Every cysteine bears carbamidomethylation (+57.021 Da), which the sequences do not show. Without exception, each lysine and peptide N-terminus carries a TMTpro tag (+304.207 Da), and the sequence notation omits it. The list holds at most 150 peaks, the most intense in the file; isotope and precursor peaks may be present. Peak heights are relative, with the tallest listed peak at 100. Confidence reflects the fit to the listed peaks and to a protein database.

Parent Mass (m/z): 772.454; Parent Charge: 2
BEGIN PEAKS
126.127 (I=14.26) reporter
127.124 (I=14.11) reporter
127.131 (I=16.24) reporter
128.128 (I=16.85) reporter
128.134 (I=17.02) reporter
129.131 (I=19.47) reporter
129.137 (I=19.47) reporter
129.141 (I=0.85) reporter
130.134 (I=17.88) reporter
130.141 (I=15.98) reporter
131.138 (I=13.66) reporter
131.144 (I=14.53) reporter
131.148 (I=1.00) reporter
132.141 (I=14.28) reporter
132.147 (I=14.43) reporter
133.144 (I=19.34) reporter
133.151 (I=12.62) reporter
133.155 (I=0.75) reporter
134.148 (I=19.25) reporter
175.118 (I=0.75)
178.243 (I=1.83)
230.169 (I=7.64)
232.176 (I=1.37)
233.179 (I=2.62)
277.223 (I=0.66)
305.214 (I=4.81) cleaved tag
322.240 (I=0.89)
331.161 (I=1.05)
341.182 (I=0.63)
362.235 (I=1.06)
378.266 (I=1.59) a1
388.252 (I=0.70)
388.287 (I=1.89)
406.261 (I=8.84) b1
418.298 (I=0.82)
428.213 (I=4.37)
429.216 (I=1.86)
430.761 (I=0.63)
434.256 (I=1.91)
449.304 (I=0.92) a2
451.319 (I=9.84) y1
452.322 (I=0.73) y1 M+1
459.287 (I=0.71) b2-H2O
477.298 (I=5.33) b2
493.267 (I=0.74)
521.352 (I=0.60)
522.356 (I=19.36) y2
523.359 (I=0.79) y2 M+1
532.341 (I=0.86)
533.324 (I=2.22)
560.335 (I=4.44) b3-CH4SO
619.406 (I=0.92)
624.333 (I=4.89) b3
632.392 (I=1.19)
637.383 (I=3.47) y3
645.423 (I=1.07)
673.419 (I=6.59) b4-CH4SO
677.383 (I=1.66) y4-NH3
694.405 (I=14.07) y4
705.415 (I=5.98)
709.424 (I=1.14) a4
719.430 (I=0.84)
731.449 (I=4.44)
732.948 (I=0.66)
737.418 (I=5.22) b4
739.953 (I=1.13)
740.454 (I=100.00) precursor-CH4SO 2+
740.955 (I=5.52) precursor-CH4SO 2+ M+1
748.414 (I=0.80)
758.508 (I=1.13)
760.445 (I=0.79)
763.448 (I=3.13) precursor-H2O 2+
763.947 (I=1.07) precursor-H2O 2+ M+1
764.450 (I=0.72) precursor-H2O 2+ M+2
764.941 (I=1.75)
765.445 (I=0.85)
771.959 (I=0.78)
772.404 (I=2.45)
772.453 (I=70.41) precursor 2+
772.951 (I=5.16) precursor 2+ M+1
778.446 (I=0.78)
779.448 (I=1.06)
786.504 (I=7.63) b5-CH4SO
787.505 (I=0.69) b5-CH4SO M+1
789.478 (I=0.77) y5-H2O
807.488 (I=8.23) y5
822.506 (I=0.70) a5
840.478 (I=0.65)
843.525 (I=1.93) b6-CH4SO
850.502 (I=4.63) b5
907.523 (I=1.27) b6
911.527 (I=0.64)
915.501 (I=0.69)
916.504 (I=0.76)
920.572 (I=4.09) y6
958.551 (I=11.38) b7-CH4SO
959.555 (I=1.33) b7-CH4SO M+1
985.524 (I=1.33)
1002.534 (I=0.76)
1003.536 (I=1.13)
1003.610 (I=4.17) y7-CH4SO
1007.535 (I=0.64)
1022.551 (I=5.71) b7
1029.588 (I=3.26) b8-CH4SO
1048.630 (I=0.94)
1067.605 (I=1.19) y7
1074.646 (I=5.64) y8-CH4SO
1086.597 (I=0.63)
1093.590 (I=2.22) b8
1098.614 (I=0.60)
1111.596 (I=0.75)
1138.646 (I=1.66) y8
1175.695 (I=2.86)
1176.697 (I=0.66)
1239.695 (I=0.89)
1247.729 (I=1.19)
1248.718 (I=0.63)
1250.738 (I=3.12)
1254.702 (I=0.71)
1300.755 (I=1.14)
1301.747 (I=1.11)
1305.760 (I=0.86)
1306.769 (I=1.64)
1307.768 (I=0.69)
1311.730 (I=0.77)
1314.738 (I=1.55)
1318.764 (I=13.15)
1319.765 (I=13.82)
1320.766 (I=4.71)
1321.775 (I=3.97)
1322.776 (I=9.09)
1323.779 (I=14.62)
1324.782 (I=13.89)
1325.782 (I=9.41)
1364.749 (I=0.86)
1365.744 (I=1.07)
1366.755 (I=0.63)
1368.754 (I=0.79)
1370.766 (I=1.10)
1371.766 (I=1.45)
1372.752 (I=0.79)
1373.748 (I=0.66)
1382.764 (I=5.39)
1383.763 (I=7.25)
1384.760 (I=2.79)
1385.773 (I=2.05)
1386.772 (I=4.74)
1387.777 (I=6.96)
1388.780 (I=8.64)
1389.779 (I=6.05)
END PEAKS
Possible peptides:
1) TAM(ox)LLGDAK (prob. 99%)
Mods: oxidation on M3
Chemical formula: C55[13C]14H120N12[15N]4O20S
Intensity explained: 73%
Protein: NAD(P) transhydrogenase, mitochondrial (NNT, Q13423)
Position in protein: 1062-1070
Precursor neutral mass: 1542.893 Da
Cleavage: one end was not made by the enzyme
Stretches of unproven order: none

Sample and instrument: The analysed material came from Homo sapiens. Experimental condition: strain: GSC456; material: glioblastoma stem cells; health: glioblastoma; fraction: 04. The digest was prepared with trypsin. The fragmentation method was HCD, and the measurements were made on Orbitrap Fusion Lumos.